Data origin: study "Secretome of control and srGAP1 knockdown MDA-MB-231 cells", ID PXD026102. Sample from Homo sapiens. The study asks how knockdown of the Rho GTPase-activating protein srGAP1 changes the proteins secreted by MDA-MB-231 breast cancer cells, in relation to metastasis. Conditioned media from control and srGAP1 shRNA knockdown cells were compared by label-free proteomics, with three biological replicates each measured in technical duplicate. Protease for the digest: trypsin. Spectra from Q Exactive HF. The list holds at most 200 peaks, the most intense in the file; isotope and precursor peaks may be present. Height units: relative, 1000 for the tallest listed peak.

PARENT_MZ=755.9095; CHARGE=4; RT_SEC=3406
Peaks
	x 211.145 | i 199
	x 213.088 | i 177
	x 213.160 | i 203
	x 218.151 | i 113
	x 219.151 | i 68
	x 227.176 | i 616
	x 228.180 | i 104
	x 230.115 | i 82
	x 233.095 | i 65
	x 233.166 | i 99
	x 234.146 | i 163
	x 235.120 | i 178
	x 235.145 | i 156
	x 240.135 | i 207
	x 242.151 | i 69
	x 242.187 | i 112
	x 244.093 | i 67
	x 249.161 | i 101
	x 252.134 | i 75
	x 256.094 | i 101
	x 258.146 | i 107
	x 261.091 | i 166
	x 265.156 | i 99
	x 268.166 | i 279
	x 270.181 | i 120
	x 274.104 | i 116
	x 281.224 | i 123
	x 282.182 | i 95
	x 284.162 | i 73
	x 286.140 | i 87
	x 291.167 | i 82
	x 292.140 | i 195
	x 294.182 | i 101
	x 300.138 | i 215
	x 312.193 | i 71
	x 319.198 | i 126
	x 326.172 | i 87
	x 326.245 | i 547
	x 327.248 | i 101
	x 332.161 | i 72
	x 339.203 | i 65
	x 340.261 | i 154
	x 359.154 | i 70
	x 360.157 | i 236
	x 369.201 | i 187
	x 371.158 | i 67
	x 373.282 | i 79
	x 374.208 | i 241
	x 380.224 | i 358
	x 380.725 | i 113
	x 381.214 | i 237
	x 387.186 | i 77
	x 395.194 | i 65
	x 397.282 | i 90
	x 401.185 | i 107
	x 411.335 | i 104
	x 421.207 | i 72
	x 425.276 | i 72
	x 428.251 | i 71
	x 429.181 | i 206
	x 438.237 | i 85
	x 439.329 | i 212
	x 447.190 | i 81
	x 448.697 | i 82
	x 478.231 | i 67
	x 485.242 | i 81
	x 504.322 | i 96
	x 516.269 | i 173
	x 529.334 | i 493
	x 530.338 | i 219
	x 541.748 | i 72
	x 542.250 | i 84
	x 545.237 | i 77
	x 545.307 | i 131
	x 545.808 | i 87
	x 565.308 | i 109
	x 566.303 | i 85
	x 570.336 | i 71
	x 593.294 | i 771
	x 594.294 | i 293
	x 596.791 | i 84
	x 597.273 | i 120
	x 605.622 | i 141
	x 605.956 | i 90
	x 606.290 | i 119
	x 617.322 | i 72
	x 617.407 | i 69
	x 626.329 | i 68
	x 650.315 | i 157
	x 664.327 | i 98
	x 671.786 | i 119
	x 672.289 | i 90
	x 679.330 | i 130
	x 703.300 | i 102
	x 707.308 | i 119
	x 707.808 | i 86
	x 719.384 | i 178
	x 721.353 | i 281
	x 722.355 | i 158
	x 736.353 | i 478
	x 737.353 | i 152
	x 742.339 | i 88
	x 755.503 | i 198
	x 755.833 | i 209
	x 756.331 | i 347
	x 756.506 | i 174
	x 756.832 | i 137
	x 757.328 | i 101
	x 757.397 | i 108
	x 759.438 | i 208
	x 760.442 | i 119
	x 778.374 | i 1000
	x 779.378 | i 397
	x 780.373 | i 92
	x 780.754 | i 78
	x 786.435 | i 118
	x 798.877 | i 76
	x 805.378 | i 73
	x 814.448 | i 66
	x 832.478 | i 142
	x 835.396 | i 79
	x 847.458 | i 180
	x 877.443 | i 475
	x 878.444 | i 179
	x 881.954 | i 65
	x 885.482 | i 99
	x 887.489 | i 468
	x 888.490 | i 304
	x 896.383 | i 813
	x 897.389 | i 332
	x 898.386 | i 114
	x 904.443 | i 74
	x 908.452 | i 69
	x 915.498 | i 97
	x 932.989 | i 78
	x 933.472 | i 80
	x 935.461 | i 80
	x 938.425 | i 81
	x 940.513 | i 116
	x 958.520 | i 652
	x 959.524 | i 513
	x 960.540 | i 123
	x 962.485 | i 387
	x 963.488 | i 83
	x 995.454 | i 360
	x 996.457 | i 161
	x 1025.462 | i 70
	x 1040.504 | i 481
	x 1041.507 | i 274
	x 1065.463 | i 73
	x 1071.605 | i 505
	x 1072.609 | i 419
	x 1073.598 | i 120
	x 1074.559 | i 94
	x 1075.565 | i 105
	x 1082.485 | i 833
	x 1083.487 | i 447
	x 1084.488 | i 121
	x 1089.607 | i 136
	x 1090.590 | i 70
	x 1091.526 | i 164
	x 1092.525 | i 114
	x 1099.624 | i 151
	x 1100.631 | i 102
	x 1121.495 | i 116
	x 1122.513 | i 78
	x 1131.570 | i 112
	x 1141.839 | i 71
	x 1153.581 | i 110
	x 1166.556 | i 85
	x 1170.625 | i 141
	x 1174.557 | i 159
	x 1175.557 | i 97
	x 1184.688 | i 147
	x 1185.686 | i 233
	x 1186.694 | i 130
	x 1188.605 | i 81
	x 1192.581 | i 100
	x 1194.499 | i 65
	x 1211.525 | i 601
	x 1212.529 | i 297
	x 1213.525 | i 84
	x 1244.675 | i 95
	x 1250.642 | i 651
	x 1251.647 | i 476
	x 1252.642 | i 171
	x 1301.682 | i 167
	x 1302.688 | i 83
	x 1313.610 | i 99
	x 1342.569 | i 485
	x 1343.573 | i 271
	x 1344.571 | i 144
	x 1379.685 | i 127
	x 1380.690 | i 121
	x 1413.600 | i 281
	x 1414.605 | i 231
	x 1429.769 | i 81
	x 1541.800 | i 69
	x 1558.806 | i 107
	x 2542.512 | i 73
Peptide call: VLGESPVPH[Carbamidomethyl]TVLNLKEPLYVGGAPDFSK, probability 0.25; else VLGE[Carbamidomethyl]SPVPHTVLNLKEPLYVGGAPDFSK, probability 0.05
Same sequence; the site is what is uncertain.
What each peak is for the first candidate: 213.160 (b2), 234.146 (y2), 242.187 (a3), 256.094 (int(GES-18)), 270.181 (b3), 274.104 (int(GES)), 284.162 (int(SPV)), 294.182 (int(PVP)), 360.157 (int(PDF)), 371.158 (int(GESP)), 374.208 (int(PLY)), 381.214 (y3), 387.186 (int(LGES)), 428.251 (int(TVLN)), 447.190 (int(PDFS)), 478.231 (y4-18), 593.294 (y5), 594.294 (y5 13C), 664.327 (y6), 719.384 (int(PH[Carbamidomethyl]TVLN)), 721.353 (y7), 722.355 (y7 13C), 778.374 (y8), 779.378 (y8 13C), 786.435 (b22^3), 877.443 (y9), 878.444 (y9 13C), 915.498 (y17-18^2), 1040.504 (y10), 1041.507 (y10 13C), 1074.559 (b10), 1075.565 (b10 13C), 1153.581 (y11), 1170.625 (b22-17^2), 1250.642 (y12), 1251.647 (y12 13C), 1252.642 (y12 13C2), 1379.685 (y13), 1380.690 (y13 13C)